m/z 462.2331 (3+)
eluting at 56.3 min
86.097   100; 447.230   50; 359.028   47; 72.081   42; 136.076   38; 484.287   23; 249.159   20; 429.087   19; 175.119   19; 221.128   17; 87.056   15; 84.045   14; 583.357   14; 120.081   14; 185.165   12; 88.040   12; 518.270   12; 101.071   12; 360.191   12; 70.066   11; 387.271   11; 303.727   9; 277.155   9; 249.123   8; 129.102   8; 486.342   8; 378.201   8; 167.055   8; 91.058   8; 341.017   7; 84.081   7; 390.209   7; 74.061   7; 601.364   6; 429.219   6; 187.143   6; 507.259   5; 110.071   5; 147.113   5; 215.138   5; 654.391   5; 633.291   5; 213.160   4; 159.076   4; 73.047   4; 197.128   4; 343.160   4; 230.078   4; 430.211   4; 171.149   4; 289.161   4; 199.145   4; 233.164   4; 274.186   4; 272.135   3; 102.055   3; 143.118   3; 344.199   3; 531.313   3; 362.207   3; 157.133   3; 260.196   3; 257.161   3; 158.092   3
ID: YLTFLNDAGTNR
ID confidence: almost certain
Also possible: none
Modified residues: none | Formula: C61H93N17O20 | Explained intensity: 55% | Bond coverage: 8 of 11 | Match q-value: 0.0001 | Protein match: Redox-sensing transcriptional repressor Rex (rex, A0A3F3GZ95) | Observed mass: 1383.677 Da | Residues whose order the peaks leave open: Y1-L2, F4-N6
Ions assigned:
86.097   100 (imm. L/I); 447.230   50 (y4); 359.028   47 (none); 72.081   42 (none); 136.076   38 (imm. Y); 484.287   23 (none); 249.159   20 (a2); 429.087   19 (none); 175.119   19 (y1); 221.128   17 (internal-TF-CO); 87.056   15 (imm. N); 84.045   14 (none); 583.357   14 (none); 120.081   14 (imm. F); 185.165   12 (none); 88.040   12 (imm. D); 518.270   12 (y5); 101.071   12 (none); 360.191   12 (b3-H2O); 70.066   11 (none); 387.271   11 (none); 303.727   9 (none); 277.155   9 (b2); 249.123   8 (internal-TF); 129.102   8 (none); 486.342   8 (none); 378.201   8 (b3); 167.055   8 (none); 91.058   8 (none); 341.017   7 (none); 84.081   7 (none); 390.209   7 (y3); 74.061   7 (imm. T); 601.364   6 (none); 429.219   6 (y4-H2O); 187.143   6 (internal-LT-CO); 507.259   5 (b4-H2O); 110.071   5 (none); 147.113   5 (none); 215.138   5 (internal-LT); 654.391   5 (none); 633.291   5 (y6); 213.160   4 (none); 159.076   4 (internal-GT); 73.047   4 (none); 197.128   4 (internal-LT-H2O); 343.160   4 (internal-LND); 230.078   4 (internal-ND); 430.211   4 (none); 171.149   4 (none); 289.161   4 (y2); 199.145   4 (none); 233.164   4 (none); 274.186   4 (none); 272.135   3 (y2-NH3); 102.055   3 (none); 143.118   3 (none); 344.199   3 (internal-LTF-H2O); 531.313   3 (none); 362.207   3 (internal-LTF); 157.133   3 (none); 260.196   3 (none); 257.161   3 (none); 158.092   3 (y1-NH3)

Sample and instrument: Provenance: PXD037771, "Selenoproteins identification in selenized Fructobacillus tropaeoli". Sample origin: Fructobacillus tropaeoli. Proteolysis: trypsin. Instrument used: Q Exactive HF. Fragmentation used: HCD.